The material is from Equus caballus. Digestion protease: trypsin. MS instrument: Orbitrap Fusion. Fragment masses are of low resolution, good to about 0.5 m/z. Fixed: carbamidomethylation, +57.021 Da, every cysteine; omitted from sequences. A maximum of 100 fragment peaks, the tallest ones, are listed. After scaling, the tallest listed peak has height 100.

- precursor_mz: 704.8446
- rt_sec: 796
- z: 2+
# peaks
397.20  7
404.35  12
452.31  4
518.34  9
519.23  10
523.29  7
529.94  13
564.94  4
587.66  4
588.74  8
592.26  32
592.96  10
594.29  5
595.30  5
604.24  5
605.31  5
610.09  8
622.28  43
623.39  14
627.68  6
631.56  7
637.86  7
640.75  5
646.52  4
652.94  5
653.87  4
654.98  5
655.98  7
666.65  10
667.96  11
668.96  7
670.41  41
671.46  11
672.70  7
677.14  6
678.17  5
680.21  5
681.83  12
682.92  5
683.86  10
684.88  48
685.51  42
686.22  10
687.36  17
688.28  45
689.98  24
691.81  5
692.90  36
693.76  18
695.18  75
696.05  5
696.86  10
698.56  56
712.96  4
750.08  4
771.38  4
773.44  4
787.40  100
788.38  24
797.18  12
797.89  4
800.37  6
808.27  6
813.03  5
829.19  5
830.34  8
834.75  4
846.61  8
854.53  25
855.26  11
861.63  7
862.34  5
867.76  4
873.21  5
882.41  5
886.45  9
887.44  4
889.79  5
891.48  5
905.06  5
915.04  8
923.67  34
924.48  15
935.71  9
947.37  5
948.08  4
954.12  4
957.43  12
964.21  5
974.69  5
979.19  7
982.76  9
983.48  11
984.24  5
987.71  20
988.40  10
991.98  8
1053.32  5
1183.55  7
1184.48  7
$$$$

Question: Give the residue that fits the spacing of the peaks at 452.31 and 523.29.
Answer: The interval measures 70.98 and matches alanine (A), residue mass 71.04.

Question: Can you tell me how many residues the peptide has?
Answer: Peptide length = 16 residues.

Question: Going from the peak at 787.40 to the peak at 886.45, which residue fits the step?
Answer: Gap: 99.05 | Match: valine (V) | Residue mass: 99.07

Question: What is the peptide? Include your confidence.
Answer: {"PGAPEAVPGDGAGASR": 0.99}

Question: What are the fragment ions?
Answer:
b5 452.31
y6 518.34
b6 523.29
y13(2+) 592.26
a7 594.29
b7-H2O 604.24
b7 622.28
b7 isotope 623.39
y9 787.40
y9 isotope 788.38
y10 886.45
y10 isotope 887.44
b10 891.48
y11 957.43
y13 1183.55

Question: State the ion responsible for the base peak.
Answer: Ion: y9. m/z: 787.40. Corresponds to the last 9 residues (PGDGAGASR), charge 1+.

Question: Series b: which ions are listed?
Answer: b5, b6, b7 and b10.

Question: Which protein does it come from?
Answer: Rho-associated protein kinase 2 (ROCK2, F6QSI7), residues 11 to 26.